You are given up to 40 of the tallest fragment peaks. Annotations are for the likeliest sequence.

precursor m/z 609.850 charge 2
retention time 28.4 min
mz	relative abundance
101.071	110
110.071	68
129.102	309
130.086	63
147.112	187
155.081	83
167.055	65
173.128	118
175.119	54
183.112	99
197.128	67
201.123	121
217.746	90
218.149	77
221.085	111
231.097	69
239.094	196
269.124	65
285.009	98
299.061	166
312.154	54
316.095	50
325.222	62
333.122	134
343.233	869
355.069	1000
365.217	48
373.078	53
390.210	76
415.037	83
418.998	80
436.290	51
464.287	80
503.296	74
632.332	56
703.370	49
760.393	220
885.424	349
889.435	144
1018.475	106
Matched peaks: {"147.112": "y1", "218.149": "y2", "129.102": "y1-H2O", "130.086": "y1-NH3", "201.123": "y2-NH3"}
Sequence: TFVRGGVVNAAK 60% or something else 40%
Observed mass: 1217.685 Da
Probably mixed in: VTEEGAELSQR, 2+, precursor 609.80. Ions: y1 175.119, y3 390.210, y4 503.296, y5 632.332, y6 703.370, y7 760.393, y8 889.435, y9 1018.475

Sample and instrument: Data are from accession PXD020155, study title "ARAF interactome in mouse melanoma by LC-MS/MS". Sample source (organism): Mus musculus. Proteins were digested with trypsin. Measured on Q Exactive HF-X (HCD).